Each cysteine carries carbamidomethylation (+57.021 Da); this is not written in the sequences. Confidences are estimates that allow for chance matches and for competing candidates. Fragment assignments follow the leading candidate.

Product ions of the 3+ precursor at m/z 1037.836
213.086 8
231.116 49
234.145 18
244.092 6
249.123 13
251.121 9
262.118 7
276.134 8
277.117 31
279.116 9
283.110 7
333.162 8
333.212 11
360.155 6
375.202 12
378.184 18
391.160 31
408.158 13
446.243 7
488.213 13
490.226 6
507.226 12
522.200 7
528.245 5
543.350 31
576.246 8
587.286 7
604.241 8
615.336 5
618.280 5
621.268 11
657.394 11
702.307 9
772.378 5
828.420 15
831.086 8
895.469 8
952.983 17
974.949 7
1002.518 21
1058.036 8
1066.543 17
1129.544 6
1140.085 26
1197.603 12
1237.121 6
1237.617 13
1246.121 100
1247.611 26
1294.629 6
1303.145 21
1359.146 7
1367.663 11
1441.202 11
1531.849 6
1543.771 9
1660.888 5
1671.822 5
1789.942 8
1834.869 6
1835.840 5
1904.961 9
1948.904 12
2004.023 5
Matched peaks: 234.145 = y2, 333.212 = y3, 543.350 = y5, 657.394 = y6, 1531.849 = y13, 1660.888 = y14, 1789.942 = y15, 895.469 = y15²⁺, 1904.961 = y16, 952.983 = y16²⁺, 2004.023 = y17, 1002.518 = y17²⁺, 1066.543 = y18²⁺, 1140.085 = y19²⁺, 1197.603 = y20²⁺, 1246.121 = y21²⁺, 1303.145 = y22²⁺, 1367.663 = y23²⁺, 1441.202 = y24²⁺, 231.116 = b2, 378.184 = b3, 507.226 = b4, 621.268 = b5, 1058.036 = y18-NH3²⁺, 1237.121 = y21-H2O²⁺, 1237.617 = y21-NH3²⁺, 1294.629 = y22-NH3²⁺, 1359.146 = y23-NH3²⁺, 604.241 = b5-NH3, 213.086 = PD internal, 244.092 = EN internal, 249.123 = FE-CO internal, 251.121 = MF-CO internal, 276.134 = FQ internal, 277.117 = FE internal, 279.116 = MF internal, 360.155 = PDF internal, 375.202 = FQV internal, 391.160 = FEN internal, 408.158 = MFE internal, 488.213 = FENP internal, 490.226 = DFQV internal, 522.200 = MFEN internal, 702.307 = PDFQVD internal
Potential peptides:
1. VMFENPDFQVDEESEEFRLLNPLVSK (prob. 0.99)
PTMs: none
Chemical formula: C139H211N33O46S
Monoisotopic mass: 3110.4907 Da
Matched intensity: 80%
Protein match: Nucleolar protein 10 (NOL10, Q9BSC4)
Organism: Homo sapiens
Neutral mass: 3110.486 Da

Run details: The sample analysed here came from Homo sapiens. The sample: material: high-grade serous ovarian tumour tissue; clinical group: high-grade serous ovarian cancer. The proteins were cleaved with trypsin. Tandem mass spectra were obtained by HCD.